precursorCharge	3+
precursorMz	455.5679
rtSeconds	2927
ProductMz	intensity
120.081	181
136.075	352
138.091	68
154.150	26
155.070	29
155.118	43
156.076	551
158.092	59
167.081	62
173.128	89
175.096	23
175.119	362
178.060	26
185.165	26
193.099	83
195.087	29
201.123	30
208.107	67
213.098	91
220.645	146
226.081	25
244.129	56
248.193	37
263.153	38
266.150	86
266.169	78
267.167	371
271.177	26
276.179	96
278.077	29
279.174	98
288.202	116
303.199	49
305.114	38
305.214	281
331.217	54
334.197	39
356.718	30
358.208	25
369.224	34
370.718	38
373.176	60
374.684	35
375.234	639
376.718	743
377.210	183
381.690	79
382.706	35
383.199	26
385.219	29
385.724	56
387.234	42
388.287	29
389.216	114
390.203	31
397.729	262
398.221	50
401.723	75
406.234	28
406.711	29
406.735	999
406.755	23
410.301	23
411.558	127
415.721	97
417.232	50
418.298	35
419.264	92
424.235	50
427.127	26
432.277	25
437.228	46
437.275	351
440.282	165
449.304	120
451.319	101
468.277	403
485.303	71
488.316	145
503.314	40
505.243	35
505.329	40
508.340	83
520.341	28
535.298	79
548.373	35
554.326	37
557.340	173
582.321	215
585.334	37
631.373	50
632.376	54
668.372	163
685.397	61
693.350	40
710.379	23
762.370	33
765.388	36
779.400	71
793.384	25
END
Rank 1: (tmtpro)-YNQS(ph)ISLR
Assignment confidence: 99%
Other possibilities: none
PTMs: a TMTpro tag on the N-terminus and phosphorylation on S4
Calculated monoisotopic mass: 1363.6822 Da
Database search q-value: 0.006
From protein: Solute carrier family 53 member 1 (XPR1, Q9UBH6)
Position in protein: 663-670
Organism: Homo sapiens
Precursor neutral mass: 1363.682 Da
Stretches of unproven order: none
Assigned peaks: immonium Y = 136.08 | y1-NH3 = 158.09 | y1 = 175.12 | y2-NH3 = 271.18 | y5-H3PO4(2+) = 279.17 | y2 = 288.20 | whole tag = 305.21 | y3-NH3 = 358.21 | y3 = 375.23 | a1 = 440.28 | b1 = 468.28 | y4 = 488.32 | a2 = 554.33 | y5-H3PO4 = 557.34 | b2 = 582.32 | y6-H3PO4 = 685.40 | b3-NH3 = 693.35 | b3 = 710.38 | b4-H3PO4 = 779.40

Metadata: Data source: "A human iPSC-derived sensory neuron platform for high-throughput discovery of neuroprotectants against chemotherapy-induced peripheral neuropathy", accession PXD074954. This one is from Homo sapiens. The proteins were cleaved with trypsin. The measurements used Orbitrap Ascend as the mass spectrometer and HCD for fragmentation.